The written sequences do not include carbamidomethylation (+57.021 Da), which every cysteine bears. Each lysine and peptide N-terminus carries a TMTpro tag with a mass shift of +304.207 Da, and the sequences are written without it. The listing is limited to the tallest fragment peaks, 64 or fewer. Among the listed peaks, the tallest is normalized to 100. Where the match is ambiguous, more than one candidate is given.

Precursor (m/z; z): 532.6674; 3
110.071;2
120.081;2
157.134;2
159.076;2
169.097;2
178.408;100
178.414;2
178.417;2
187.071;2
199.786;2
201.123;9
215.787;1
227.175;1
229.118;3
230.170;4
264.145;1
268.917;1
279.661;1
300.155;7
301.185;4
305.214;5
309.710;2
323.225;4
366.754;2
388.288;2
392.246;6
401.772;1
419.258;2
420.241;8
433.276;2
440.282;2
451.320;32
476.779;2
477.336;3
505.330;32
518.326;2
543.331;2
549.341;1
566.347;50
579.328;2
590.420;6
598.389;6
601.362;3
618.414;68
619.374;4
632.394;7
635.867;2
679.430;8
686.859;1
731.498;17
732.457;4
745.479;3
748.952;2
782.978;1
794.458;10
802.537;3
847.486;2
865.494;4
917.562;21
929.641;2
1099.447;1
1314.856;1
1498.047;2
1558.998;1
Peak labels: 159.076 internal-AD-CO, 187.071 internal-AD, 201.123 internal-DL-CO, 227.175 internal-LL, 229.118 internal-DL, 300.155 internal-LAD, 305.214 whole tag, 392.246 b1, 451.320 y1, 477.336 a2, 505.330 b2, 566.347 y2, 590.420 a3, 618.414 b3, 679.430 y3, 731.498 b4, 794.458 y4, 802.537 b5, 847.486 y5-H2O, 865.494 y5, 917.562 b6
ID: SLLLADLDK, 99%
Modifications: only the fixed ones
Chemical formula: C60[13C]14H128N12[15N]4O21
Error: +0.8 ppm
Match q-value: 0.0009
Species: Homo sapiens

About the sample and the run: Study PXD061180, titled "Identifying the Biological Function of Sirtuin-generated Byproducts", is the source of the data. The origin of the sample is Homo sapiens. Sample conditions: strain: HCT116; material: cell lysate; extract: soluble fraction after 48-58 °C heat gradient; multiplexed treatments: water control, O-acetyl-ADP-ribose, ADP-ribose, nicotinamide, NAD, AMP (1 mM each). The digesting enzyme was trypsin. MS instrument: Orbitrap Fusion Lumos | fragmentation: HCD.